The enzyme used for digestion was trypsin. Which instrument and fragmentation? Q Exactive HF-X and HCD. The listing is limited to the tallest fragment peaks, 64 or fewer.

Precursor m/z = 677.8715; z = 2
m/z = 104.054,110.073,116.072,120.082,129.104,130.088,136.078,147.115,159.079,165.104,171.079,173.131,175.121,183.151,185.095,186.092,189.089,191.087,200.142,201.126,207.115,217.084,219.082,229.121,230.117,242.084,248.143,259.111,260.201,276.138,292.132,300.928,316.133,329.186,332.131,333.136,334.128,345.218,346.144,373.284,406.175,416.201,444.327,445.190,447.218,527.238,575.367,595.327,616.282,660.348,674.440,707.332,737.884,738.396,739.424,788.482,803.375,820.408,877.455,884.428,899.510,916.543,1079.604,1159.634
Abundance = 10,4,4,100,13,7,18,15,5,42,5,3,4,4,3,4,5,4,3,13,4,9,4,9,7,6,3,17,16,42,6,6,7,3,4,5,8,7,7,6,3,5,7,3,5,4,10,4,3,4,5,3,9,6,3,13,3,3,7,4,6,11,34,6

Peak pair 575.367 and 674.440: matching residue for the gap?
The gap comes to 99.073. The residue that fits is valine (V), residue mass 99.068.

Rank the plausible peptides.
FQYQNVMAILK, secure, 99%

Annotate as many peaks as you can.
104.054,imm M
120.082,imm F
129.104,y1-H2O
130.088,y1-NH3
136.078,imm Y
147.115,y1
248.143,a2
259.111,b2-NH3
260.201,y2
276.138,b2
292.132,internal-QY
373.284,y3
406.175,internal-YQN
416.201,internal-NVMA
444.327,y4
575.367,y5
674.440,y6
788.482,y7
899.510,y8-NH3
916.543,y8
1079.604,y9